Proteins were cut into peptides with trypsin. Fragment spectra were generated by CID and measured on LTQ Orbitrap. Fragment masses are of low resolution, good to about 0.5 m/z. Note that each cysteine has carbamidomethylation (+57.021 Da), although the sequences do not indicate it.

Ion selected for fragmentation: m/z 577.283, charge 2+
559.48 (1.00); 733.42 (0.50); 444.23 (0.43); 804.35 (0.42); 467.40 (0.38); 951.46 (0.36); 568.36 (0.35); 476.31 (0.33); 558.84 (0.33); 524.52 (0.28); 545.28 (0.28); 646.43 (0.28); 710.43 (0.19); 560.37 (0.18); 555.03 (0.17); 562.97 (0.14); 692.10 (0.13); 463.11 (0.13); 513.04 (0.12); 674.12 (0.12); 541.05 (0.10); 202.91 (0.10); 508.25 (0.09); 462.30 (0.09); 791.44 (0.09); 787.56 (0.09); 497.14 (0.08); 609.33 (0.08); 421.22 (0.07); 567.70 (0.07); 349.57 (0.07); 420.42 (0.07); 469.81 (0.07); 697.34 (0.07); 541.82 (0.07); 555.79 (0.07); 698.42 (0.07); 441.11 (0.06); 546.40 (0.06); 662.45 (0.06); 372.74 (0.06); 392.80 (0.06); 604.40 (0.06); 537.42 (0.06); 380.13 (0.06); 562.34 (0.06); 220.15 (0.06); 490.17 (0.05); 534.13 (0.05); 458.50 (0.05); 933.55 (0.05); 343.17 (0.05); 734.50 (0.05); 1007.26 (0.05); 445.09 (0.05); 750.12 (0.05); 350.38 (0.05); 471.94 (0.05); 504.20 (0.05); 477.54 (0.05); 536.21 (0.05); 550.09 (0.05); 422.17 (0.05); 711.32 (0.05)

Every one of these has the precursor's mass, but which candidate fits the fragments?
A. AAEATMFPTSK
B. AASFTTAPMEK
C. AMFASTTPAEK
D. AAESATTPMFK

Answer: C
b and y ions matched in the spectrum: 5 for A, 4 for B, 15 for C and 2 for D.

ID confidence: near certain, 99%
Fragment annotation:
y7 733.42
y4 444.23
y8 804.35
y9-H2O++ 467.40
y9 951.46
prec-H2O++ 568.36
y9++ 476.31
y5 545.28
y6 646.43
b7 710.43
b5 508.25
b6 609.33
b4 421.22
y5 iso1 546.40
b5-H2O 490.17
y7 iso1 734.50
y4 iso1 445.09
b7 iso1 711.32